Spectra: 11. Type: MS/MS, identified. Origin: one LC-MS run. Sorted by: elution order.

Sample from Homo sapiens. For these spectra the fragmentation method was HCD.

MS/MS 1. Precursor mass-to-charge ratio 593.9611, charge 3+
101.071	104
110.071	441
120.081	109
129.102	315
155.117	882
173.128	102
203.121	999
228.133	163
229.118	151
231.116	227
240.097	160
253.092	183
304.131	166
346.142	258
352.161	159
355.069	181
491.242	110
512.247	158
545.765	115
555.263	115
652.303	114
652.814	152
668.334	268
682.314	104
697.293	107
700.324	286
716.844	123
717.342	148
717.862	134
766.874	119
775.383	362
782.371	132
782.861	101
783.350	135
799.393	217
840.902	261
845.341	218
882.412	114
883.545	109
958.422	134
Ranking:
* VMDVHDGKVVSTHEQV [99%]
Mods: none | Calculated monoisotopic mass: 1778.8621 Da | Precursor mass error: -0.4 ppm | Residues whose order the peaks leave open: H5-D6, G7-K8, S11-T12, H13-V16
Peak identities: 101.071 immonium Q, 110.071 immonium H, 203.121 a2, 228.133 y2-H2O, 229.118 y2-NH3, 231.116 b2, 253.092 internal HD, 346.142 b3, 352.161 internal DVH, 491.242 b9++, 512.247 y4, 668.334 y12++, 682.314 y6-H2O, 697.293 b6, 700.324 y6, 717.862 y13++, 766.874 y14-NH3++, 775.383 y14++, 782.371 y7-NH3, 799.393 y7, 840.902 y15++, 882.412 b8

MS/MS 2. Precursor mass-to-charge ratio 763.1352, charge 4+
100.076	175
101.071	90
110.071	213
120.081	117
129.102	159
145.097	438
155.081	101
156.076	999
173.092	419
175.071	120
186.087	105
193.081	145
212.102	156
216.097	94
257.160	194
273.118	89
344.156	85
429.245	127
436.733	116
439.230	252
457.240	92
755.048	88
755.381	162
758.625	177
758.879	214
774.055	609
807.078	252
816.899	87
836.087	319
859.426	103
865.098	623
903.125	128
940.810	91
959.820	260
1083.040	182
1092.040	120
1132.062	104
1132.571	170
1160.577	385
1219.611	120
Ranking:
* ATGGGLSSVGGGSSTIKYTTTSSSSRKSYKH [90%]
Mods: none | Calculated monoisotopic mass: 3048.5112 Da | Precursor mass error: +0.2 ppm | Residues whose order the peaks leave open: A1-T2, G11-K17, Y18-K30
Peak identities: 110.071 immonium H, 145.097 a2, 155.081 b2-H2O, 156.076 y1, 173.092 b2, 175.071 internal SS, 212.102 b3-H2O, 216.097 internal TGG, 273.118 internal TGGG, 344.156 b5, 429.245 a6, 439.230 b6-H2O, 457.240 b6, 755.048 y21+++, 755.381 y21+++ M+1, 758.625 precursor-H2O++++, 758.879 precursor-NH3++++, 774.055 y22+++, 807.078 y23+++, 816.899 y14++, 836.087 y24+++, 865.098 y25+++, 940.810 y28+++, 959.820 y29+++, 1132.062 y21++, 1132.571 y21++ M+1, 1160.577 y22++

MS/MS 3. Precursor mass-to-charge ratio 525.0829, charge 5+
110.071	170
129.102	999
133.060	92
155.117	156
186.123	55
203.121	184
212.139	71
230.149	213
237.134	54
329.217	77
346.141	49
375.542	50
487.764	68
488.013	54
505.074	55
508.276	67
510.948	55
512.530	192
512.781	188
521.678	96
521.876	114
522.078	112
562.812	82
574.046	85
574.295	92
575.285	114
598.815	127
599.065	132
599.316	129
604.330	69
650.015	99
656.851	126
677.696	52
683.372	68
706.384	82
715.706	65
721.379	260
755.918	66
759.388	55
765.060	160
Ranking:
* TKVMDVHDGKVVSTHEQVLRTKN [99%]
Mods: none | Calculated monoisotopic mass: 2620.3755 Da | Precursor mass error: +1.0 ppm | Residues whose order the peaks leave open: T1-K2, D8-K10, S13-T14, H15-K22
Peak identities: 110.071 immonium H, 133.060 y1, 212.139 b2-H2O, 230.149 b2, 329.217 b3, 346.141 internal VMD, 375.542 y9+++, 521.678 precursor-NH3^5, 521.876 precursor-NH3^5 M+1, 522.078 precursor-NH3^5 M+2, 562.812 y9++, 575.285 b5, 604.330 y16+++, 650.015 y17+++, 656.851 y11++, 706.384 y12++, 721.379 y19+++, 755.918 y13++, 765.060 y20+++

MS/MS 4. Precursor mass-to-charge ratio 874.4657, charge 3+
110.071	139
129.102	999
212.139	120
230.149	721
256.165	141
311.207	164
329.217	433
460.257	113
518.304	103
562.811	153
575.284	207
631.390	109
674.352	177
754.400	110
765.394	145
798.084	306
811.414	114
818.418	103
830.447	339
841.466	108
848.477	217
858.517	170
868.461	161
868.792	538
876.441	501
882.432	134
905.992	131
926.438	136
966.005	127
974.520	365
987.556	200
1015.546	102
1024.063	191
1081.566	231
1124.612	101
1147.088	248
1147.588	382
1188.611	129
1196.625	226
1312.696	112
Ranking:
* TKVMDVHDGKVVSTHEQVLRTKN [99%]
Mods: none | Calculated monoisotopic mass: 2620.3755 Da | Precursor mass error: -0.1 ppm | Residues whose order the peaks leave open: T1-K2, G9-V12, S13-T14, Q17-V18, R20-N23
Peak identities: 110.071 immonium H, 212.139 b2-H2O, 230.149 b2, 311.207 b3-H2O, 329.217 b3, 460.257 b4, 518.304 y4, 562.811 y9++, 575.284 b5, 631.390 y5, 674.352 b6, 798.084 y21+++, 811.414 b7, 848.477 y15++, 858.517 y7, 868.461 precursor-H2O+++, 868.792 precursor-NH3+++, 882.432 b16++, 905.992 y16++, 926.438 b8, 966.005 y17-NH3++, 974.520 y17++, 987.556 y8, 1015.546 y18-NH3++, 1024.063 y18++, 1081.566 y19++, 1124.612 y9, 1147.088 y20++, 1147.588 y20++ M+1, 1196.625 y21++, 1312.696 y11

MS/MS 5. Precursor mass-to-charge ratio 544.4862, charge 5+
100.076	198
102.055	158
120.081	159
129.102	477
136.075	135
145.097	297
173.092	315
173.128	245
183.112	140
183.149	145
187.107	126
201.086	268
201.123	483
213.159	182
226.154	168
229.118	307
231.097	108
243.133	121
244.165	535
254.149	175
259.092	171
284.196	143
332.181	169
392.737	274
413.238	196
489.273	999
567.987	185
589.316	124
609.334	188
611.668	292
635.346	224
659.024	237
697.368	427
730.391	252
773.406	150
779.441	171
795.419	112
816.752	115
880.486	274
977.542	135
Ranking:
* ATVEEVDAAMNARPHKVDGRVVEPK [90%]
Mods: none | Calculated monoisotopic mass: 2717.3919 Da | Precursor mass error: +1.0 ppm | Residues whose order the peaks leave open: A1-T2, V3-E4, N11-D18, G19-V22, P24-K25
Peak identities: 102.055 immonium E, 129.102 y1-H2O, 145.097 a2, 173.092 b2, 187.107 y3++, 226.154 y2-H2O, 244.165 y2, 254.149 b3-H2O, 392.737 y7++, 567.987 y15+++, 611.668 y16+++, 635.346 y17+++, 659.024 y18+++, 697.368 y19+++, 730.391 y20+++, 773.406 y21+++

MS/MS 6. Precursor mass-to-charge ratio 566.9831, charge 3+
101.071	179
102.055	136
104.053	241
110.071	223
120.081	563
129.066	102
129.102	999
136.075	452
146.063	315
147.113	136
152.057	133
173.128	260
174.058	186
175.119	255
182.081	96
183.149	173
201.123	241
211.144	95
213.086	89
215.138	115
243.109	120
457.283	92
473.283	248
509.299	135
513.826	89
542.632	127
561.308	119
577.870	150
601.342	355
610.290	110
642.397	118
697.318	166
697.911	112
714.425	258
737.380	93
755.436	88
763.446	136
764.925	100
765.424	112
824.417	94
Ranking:
* (ac)-MNQEKLAKLQAQVR [99%]
Mods: acetylation on the N-terminus | Calculated monoisotopic mass: 1697.9247 Da | Precursor mass error: +1.6 ppm | Residues whose order the peaks leave open: N2-Q3, A7-K8, A11-V13
Peak identities: 101.071 immonium Q, 102.055 immonium E, 104.053 immonium M, 146.063 a1, 174.058 b1, 175.119 y1, 457.283 y8++, 473.283 y4, 509.299 y13+++, 513.826 y9++, 561.308 precursor-NH3+++, 577.870 y10++, 601.342 y5, 642.397 y11++, 697.911 y12-NH3++, 714.425 y6, 763.446 y13++

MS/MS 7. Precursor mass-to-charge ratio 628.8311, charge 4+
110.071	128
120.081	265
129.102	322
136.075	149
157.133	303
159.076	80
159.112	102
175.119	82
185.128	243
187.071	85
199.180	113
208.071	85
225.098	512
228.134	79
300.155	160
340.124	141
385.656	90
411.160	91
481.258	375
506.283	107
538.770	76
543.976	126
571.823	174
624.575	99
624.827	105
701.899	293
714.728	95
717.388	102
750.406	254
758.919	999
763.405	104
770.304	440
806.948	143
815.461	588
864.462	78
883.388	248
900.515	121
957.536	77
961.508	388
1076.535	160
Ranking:
* SHDASTNGLINFIKQQREARVQ [90%]
Mods: none | Calculated monoisotopic mass: 2511.2942 Da | Precursor mass error: +0.4 ppm | Residues whose order the peaks leave open: S1-H2, S5-T6, F12-I13, K14-Q22
Peak identities: 110.071 immonium H, 120.081 immonium F, 159.076 internal AS, 187.071 internal DA, 225.098 b2, 228.134 y2-H2O, 340.124 b3, 385.656 b8++, 411.160 b4, 506.283 y12+++, 543.976 y13+++, 571.823 y9++, 624.575 precursor-NH3++++, 624.827 precursor-NH3++++ M+1, 701.899 y11++, 750.406 y12-NH3++, 758.919 y12++, 763.405 y20+++, 770.304 b8, 806.948 y13-NH3++, 815.461 y13++, 883.388 b9, 900.515 y15++, 957.536 y16++

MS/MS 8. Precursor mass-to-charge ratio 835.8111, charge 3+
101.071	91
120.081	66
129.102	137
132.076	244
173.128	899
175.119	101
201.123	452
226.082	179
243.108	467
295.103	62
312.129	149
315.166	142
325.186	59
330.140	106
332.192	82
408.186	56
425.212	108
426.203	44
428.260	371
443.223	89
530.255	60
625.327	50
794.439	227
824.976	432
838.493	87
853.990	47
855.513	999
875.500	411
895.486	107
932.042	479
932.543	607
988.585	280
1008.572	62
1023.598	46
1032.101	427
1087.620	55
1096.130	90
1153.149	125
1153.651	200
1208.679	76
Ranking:
* TVNQSLLTPLNLQIDPSIQRVR [90%]
Mods: none | Calculated monoisotopic mass: 2504.4075 Da | Precursor mass error: +1.6 ppm | Residues whose order the peaks leave open: T1-V2, P9-D15, P16-V21
Peak identities: 101.071 immonium Q, 173.128 a2, 175.119 y1, 201.123 b2, 243.108 internal NQ, 312.129 internal NQS-H2O, 315.166 b3, 325.186 internal PLN, 330.140 internal NQS, 425.212 b4-H2O, 428.260 y7++, 443.223 b4, 530.255 b5, 625.327 b6-H2O, 824.976 y14++, 838.493 y7-NH3, 855.513 y7, 875.500 y15++, 932.042 y16++, 932.543 y16++ M+1, 988.585 y17++, 1032.101 y18++, 1087.620 y19-NH3++, 1096.130 y19++, 1153.149 y20++, 1153.651 y20++ M+1

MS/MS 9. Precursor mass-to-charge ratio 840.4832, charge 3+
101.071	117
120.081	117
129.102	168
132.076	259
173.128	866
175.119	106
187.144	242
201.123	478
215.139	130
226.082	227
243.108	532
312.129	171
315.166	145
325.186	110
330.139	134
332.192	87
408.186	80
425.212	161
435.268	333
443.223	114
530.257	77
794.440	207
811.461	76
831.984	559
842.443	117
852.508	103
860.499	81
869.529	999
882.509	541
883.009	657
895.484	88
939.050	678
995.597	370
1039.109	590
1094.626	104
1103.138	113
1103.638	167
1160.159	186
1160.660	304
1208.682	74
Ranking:
* TVNQSLLTPLNLQIDPTIQRVR [90%]
Mods: none | Calculated monoisotopic mass: 2518.4231 Da | Precursor mass error: +1.8 ppm | Residues whose order the peaks leave open: T1-V2, P9-D15, P16-V21
Peak identities: 101.071 immonium Q, 173.128 a2, 175.119 y1, 187.144 internal LT-CO, 201.123 b2, 215.139 internal LT, 243.108 internal NQ, 312.129 internal NQS-H2O, 315.166 b3, 325.186 internal PLN, 330.139 internal NQS, 425.212 b4-H2O, 435.268 y7++, 443.223 b4, 530.257 b5, 831.984 y14++, 852.508 y7-NH3, 869.529 y7, 882.509 y15++, 883.009 y15++ M+1, 939.050 y16++, 995.597 y17++, 1039.109 y18++, 1094.626 y19-NH3++, 1103.138 y19++, 1103.638 y19++ M+1, 1160.159 y20++, 1160.660 y20++ M+1, 1208.682 y10-NH3

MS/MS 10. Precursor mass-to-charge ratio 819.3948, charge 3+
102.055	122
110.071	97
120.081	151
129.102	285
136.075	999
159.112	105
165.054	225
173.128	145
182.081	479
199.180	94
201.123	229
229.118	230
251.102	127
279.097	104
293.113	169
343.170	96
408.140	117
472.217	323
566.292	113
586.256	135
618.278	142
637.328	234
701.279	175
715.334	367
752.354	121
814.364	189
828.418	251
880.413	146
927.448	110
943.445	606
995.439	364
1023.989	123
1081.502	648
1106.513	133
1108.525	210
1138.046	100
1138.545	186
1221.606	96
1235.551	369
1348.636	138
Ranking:
* RAEDGSVIDYELIDQDARDLY [99%]
Mods: none | Calculated monoisotopic mass: 2455.1503 Da | Precursor mass error: +5.0 ppm | Residues whose order the peaks leave open: R1-D4, G5-V7
Peak identities: 102.055 immonium E, 136.075 immonium Y, 182.081 y1, 201.123 internal ID-CO, 229.118 internal ID, 251.102 internal DY-CO, 279.097 internal DY, 293.113 internal YE, 343.170 internal DAR, 408.140 internal DYE, 472.217 b4, 566.292 y4, 618.278 b11++, 637.328 y5, 715.334 b7, 752.354 y6, 828.418 b8, 880.413 y7, 943.445 b9, 995.439 y8, 1023.989 b18++, 1081.502 b19++, 1106.513 b10, 1108.525 y9, 1138.046 b20++, 1138.545 b20++ M+1, 1221.606 y10, 1235.551 b11, 1348.636 b12

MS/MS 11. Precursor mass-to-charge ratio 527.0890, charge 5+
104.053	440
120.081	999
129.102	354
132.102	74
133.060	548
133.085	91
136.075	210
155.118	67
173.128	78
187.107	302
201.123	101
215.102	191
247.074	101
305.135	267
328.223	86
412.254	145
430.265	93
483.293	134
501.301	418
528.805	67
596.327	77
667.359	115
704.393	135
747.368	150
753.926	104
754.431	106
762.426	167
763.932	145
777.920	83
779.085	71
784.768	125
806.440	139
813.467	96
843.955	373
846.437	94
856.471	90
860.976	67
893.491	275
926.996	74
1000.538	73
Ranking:
* KTVTAMDVVYALKRQGRTLYGFGG [90%]
Mods: none | Calculated monoisotopic mass: 2630.4003 Da | Precursor mass error: +3.2 ppm | Residues whose order the peaks leave open: K1-T4, A11-G21
Peak identities: 104.053 immonium M, 120.081 immonium F, 133.060 y2, 136.075 immonium Y, 173.128 internal TV-CO, 187.107 internal DV-CO, 201.123 internal TV, 215.102 internal DV, 247.074 internal MD, 412.254 b4-H2O, 430.265 b4, 483.293 b5-H2O, 501.301 b5, 667.359 y18+++, 747.368 b7, 762.426 y14++, 784.768 b21+++, 843.955 y15++, 846.437 b8, 893.491 y16++, 1000.538 y18++